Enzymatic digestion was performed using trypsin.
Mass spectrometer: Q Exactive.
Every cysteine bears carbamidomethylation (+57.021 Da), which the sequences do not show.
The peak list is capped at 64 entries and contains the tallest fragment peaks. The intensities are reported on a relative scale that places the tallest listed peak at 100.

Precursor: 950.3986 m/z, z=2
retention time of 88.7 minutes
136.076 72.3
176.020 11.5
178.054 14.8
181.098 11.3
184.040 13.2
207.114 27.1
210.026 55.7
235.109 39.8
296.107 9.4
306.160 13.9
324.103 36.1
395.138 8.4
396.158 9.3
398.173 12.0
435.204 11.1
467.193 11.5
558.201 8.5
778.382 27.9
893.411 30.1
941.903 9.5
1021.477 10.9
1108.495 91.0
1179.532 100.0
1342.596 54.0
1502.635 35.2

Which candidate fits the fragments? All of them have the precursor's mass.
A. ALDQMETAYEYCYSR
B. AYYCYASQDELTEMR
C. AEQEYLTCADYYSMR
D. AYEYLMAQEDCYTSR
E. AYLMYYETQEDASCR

Answer B: AYYCYASQDELTEMR. Looking at matched b and y ions, we get 0 for A, 12 for B, 1 for C, 1 for D and 1 for E.

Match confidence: 0.99
Labelled peaks: 136.076 (Imm-Y), 207.114 (a2), 235.109 (b2), 296.107 (int(YC-CO)), 306.160 (y2), 324.103 (int(YC)), 395.138 (int(CYA)), 398.173 (b3), 435.204 (y3), 558.201 (b4), 778.382 (y6), 893.411 (y7), 941.903 (p-NH3++), 1021.477 (y8), 1108.495 (y9), 1179.532 (y10), 1342.596 (y11), 1502.635 (y12)